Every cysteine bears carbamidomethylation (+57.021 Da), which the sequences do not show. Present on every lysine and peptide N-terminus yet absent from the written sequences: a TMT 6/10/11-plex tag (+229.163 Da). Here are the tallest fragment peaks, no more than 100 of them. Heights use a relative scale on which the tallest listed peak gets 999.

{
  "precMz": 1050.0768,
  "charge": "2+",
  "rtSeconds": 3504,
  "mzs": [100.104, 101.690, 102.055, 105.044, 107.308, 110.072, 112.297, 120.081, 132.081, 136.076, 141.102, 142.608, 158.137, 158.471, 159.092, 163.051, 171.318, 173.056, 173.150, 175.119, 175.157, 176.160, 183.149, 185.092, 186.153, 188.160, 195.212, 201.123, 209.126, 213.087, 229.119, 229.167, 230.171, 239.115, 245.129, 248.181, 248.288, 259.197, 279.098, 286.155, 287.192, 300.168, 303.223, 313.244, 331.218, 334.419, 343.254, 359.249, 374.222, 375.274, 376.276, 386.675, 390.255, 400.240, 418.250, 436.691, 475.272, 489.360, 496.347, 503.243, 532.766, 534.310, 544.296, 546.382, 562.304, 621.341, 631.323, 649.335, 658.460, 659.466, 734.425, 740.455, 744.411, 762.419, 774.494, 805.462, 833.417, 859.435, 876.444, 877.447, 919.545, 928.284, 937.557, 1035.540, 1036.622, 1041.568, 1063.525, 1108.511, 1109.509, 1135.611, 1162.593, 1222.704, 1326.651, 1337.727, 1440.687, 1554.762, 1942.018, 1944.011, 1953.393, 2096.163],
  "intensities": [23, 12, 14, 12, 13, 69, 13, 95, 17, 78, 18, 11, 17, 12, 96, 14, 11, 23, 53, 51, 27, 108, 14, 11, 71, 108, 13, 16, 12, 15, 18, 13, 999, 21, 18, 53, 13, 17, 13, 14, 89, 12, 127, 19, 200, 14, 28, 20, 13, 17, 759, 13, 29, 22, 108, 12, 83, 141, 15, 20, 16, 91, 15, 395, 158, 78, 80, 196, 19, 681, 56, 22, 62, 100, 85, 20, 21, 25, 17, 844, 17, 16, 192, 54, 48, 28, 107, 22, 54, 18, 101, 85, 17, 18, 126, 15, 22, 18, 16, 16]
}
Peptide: TSGSSLDWVYDLGIK (0.99)
Mass error: +1.8 ppm
Explained intensity: 80%
Backbone bonds with an ion: 14 of 14
Source protein: Mast cell carboxypeptidase A (Cpa3, P15089)
Location: 358-372
Organism: Mus musculus
Precursor neutral mass: 2098.139 Da
Order not shown by the fragments: none
Ions assigned:
136.076,imm Y
159.092,imm W
201.123,internal SL
229.119,internal LD
230.171,tag ion
279.098,internal YD
286.155,internal WV
303.223,a1
331.218,b1
359.249,y1-17
376.276,y1
390.255,a2
400.240,b2-18
418.250,b2
475.272,b3
489.360,y2
534.310,a4
544.296,b4-18
546.382,y3
562.304,b4
621.341,a5
631.323,b5-18
649.335,b5
659.466,y4
734.425,a6
744.411,b6-18
762.419,b6
774.494,y5
859.435,b7-18
877.447,b7
919.545,y6-18
937.557,y6
1036.622,y7
1041.568,parent-17(2+)
1063.525,b8
1162.593,b9
1222.704,y8
1337.727,y9
1440.687,b11

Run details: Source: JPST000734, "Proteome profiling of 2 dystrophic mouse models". Sample: Mus musculus. The sample: strain: C57BL/6 background; material: tibialis anterior muscle; health: mixed: healthy and Duchenne muscular dystrophy models; time: 80 weeks of age; multiplexed genotypes: wild type, mdx, mdx52 (3 mice each); fraction: IEF fraction 29. The peptides come from proteins digested with trypsin. Precursors were fragmented using HCD; instrument: Q Exactive.